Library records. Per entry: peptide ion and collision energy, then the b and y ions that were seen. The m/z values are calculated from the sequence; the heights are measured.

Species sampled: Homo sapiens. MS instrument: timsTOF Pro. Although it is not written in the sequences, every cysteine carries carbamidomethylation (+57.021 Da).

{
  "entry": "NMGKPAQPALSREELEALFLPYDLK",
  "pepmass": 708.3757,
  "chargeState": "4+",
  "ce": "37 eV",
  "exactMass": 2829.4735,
  "ms2": [[1200.644, 23, "y21++"], [1052.570, 26, "y18++"], [1042.036, 56, "b19++"], [1008.576, 16, "y8+"], [968.525, 34, "y16++"], [968.501, 54, "b18++"], [911.983, 27, "y15++"], [911.959, 35, "b17++"], [895.492, 49, "y7+"], [876.441, 49, "b16++"], [824.408, 29, "b8+"], [811.920, 20, "b15++"], [748.424, 60, "y6+"], [727.356, 32, "b7+"], [635.340, 100, "y5+"], [599.297, 72, "b6+"], [538.287, 18, "y4+"], [504.768, 45, "b10++"], [448.226, 29, "b9++"], [431.207, 26, "b4+"], [375.224, 28, "y3+"], [303.112, 34, "b3+"], [260.197, 46, "y2+"]]
}

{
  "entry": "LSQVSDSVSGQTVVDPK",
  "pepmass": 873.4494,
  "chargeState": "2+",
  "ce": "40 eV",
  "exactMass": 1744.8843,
  "ms2": [[1632.807, 67, "y16+"], [1318.649, 41, "y13+"], [1231.616, 74, "y12+"], [1116.589, 52, "y11+"], [930.489, 100, "y9+"], [903.442, 34, "b9+"], [843.457, 46, "y8+"], [816.410, 43, "b8+"], [717.341, 24, "b7+"], [658.377, 66, "y6+"], [630.309, 24, "b6+"], [458.261, 82, "y4+"], [428.250, 87, "b4+"], [359.193, 51, "y3+"], [329.182, 73, "b3+"], [244.166, 33, "y2+"]]
}

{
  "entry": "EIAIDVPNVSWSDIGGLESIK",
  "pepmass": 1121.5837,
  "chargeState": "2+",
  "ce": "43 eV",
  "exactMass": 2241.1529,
  "ms2": [[1601.817, 7, "y15+"], [1390.721, 18, "y13+"], [1038.547, 14, "b10+"], [1018.542, 62, "y10+"], [951.515, 38, "b9+"], [931.509, 38, "y9+"], [852.446, 34, "b8+"], [816.483, 39, "y8+"], [738.403, 7, "b7+"], [646.377, 71, "y6+"], [641.350, 51, "b6+"], [542.282, 46, "b5+"], [427.255, 76, "b4+"], [347.229, 100, "y3+"]]
}

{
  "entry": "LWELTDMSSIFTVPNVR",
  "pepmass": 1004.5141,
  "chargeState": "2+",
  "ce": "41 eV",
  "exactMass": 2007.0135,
  "ms2": [[1466.731, 22, "y13+"], [1365.683, 12, "y12+"], [1119.616, 29, "y10+"], [1063.476, 47, "b9+"], [1032.584, 20, "y9+"], [976.444, 25, "b8+"], [945.552, 23, "y8+"], [889.412, 37, "b7+"], [832.468, 32, "y7+"], [758.372, 37, "b6+"], [685.399, 33, "y6+"], [643.345, 23, "b5+"], [584.352, 25, "y5+"], [542.297, 40, "b4+"], [485.283, 100, "y4+"], [429.213, 37, "b3+"], [300.171, 32, "b2+"]]
}

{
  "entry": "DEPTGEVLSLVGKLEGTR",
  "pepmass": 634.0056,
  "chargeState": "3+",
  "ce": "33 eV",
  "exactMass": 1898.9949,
  "ms2": [[1172.700, 40, "y11+"], [1059.616, 25, "y10+"], [859.500, 51, "y8+"], [828.470, 43, "y16++"], [779.944, 48, "y15++"], [760.431, 27, "y7+"], [729.420, 100, "y14++"], [728.310, 6, "b7+"], [703.410, 28, "y6+"], [636.388, 14, "y12++"], [586.854, 91, "y11++"], [575.315, 61, "y5+"], [462.231, 20, "y4+"]]
}

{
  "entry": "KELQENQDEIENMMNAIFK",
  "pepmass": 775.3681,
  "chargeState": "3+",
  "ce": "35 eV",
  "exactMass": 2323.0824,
  "ms2": [[1454.665, 33, "y12+"], [1356.628, 37, "b11+"], [1210.596, 61, "y10+"], [1114.501, 71, "b9+"], [1098.501, 100, "y18++"], [1097.512, 51, "y9+"], [985.458, 33, "b8+"], [968.469, 31, "y8+"], [959.419, 57, "b16++"], [870.432, 35, "b7+"], [854.426, 27, "y7+"], [742.373, 85, "b6+"], [735.839, 91, "b12++"], [727.836, 51, "y12++"], [723.386, 66, "y6+"], [678.818, 66, "b11++"], [628.330, 58, "b5+"], [614.296, 57, "b10++"], [605.802, 45, "y10++"], [592.345, 47, "y5+"], [557.754, 79, "b9++"], [493.233, 40, "b8++"], [427.717, 37, "y7++"], [407.265, 41, "y3+"], [371.229, 66, "b3+"], [258.145, 57, "b2+"]]
}

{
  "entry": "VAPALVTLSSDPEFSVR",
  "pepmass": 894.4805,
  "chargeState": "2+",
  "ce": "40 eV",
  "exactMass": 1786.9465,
  "ms2": [[1449.758, 21, "y13+"], [1336.674, 70, "y12+"], [1237.606, 49, "y11+"], [1136.558, 44, "y10+"], [1054.578, 81, "b11+"], [1023.474, 91, "y9+"], [936.442, 62, "y8+"], [852.519, 55, "b9+"], [849.410, 46, "y7+"], [765.487, 82, "b8+"], [734.383, 61, "y6+"], [652.403, 48, "b7+"], [551.355, 100, "b6+"], [452.287, 81, "b5+"], [339.203, 74, "b4+"]]
}

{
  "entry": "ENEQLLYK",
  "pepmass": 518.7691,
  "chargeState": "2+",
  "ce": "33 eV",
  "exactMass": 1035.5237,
  "ms2": [[793.445, 49, "y6+"], [614.278, 61, "b5+"], [536.344, 28, "y4+"], [423.260, 76, "y3+"], [310.176, 100, "y2+"]]
}

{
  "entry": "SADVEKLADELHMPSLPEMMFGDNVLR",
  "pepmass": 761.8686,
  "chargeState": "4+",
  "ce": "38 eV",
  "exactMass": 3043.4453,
  "ms2": [[1308.643, 27, "b12+"], [981.977, 59, "b18++"], [951.472, 100, "y8+"], [929.457, 58, "b9+"], [868.930, 88, "b16++"], [868.912, 54, "y15++"], [820.431, 60, "y7+"], [814.430, 8, "b8+"], [803.392, 8, "y14++"], [673.363, 71, "y6+"], [654.825, 73, "b12++"]]
}

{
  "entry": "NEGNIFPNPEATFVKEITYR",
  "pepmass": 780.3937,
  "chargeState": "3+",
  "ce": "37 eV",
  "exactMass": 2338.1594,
  "ms2": [[1227.673, 43, "y10+"], [1048.544, 77, "y18++"], [1020.033, 95, "y17++"], [963.012, 72, "y16++"], [906.470, 65, "y15++"], [886.405, 61, "b8+"], [832.936, 100, "y14++"], [809.452, 35, "y6+"], [727.388, 70, "y12++"], [681.357, 78, "y5+"], [675.310, 65, "b6+"], [614.340, 81, "y10++"], [528.241, 73, "b5+"], [415.157, 34, "b4+"], [405.229, 64, "y6++"], [244.093, 85, "b2+"]]
}